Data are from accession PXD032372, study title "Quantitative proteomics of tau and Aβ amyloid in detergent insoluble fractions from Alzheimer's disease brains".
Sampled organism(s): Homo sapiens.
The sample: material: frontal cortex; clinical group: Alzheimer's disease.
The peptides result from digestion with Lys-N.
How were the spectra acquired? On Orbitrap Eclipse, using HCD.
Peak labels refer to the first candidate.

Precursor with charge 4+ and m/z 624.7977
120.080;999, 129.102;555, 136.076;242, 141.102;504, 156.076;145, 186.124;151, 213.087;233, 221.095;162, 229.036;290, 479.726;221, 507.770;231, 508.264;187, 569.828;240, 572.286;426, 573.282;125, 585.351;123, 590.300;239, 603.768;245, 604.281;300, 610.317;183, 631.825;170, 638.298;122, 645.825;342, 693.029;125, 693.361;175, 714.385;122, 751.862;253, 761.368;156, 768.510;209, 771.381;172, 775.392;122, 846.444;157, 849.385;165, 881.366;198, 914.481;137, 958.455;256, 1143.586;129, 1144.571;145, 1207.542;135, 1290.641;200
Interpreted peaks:
m/z 221.10: y2
m/z 881.37: y8
m/z 603.77: y11 2+
m/z 507.77: b8 2+
m/z 572.29: b9 2+
m/z 1290.64: b10
m/z 645.83: b10 2+
m/z 751.86: b12 2+
m/z 120.08: F immonium
Best hit: KLRFPAED(cam)EFPDLSAHNNHMA, probability 0.10 or KLRFPAE(cam)DEFPDLSAHNNHMA, probability 0.10 or (cam)-KLRFPAEDEFPDLSAHNNHMA, probability 0.05 or K(cam)LRFPAEDEFPDLSAHNNHMA, probability 0.05
Neutral mass: 2495.162 Da